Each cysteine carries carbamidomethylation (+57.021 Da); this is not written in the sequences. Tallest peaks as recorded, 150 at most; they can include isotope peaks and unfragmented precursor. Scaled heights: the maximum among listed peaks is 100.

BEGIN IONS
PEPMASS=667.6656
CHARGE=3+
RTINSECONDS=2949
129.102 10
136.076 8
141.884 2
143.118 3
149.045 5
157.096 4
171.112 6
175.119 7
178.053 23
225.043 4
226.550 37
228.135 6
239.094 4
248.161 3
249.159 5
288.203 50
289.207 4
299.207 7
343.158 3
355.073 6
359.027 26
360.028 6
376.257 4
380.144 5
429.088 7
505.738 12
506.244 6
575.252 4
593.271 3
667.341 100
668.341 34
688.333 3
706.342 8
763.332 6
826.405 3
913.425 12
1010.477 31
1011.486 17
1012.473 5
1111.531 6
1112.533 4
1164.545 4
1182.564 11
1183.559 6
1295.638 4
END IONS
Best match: IGGVESYIATPSGDYDKTK (99%)
Modified residues: none
Molecular formula: C88H137N21O32
Theoretical neutral mass: 1999.9739 Da
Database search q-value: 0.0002
Protein match: Dienelactone hydrolase domain-containing protein (FOMPIDRAFT_1023529, S8FHW2)
Protein positions: 24-42
Neutral mass: 1999.975 Da
Order not fixed by the main ion series: I1-G2, V4-Y7, G13-D16, T18-K19
What each peak is:
- 248.161: y2
- 376.257: y3
- 826.405: y7
- 913.425: y8
- 1010.477: y9
- 505.738: y9++
- 1111.531: y10
- 1182.564: y11
- 1295.638: y12
- 171.112: b2
- 228.135: b3
- 706.342: b7
- 129.102: y1-H2O
- 1164.545: y11-H2O
- 688.333: b7-H2O
- 143.118: a2
- 380.144: int(ESY)
- 136.076: imm. Y
- 506.244: y9++ M+1
- 1011.486: y9 M+1
- 1112.533: y10 M+1
- 1183.559: y11 M+1

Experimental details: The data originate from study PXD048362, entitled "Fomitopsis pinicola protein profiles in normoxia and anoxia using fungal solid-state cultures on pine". The sample analysed here came from Fomitopsis pinicola. Digested with trypsin. Run on Orbitrap Exploris 480.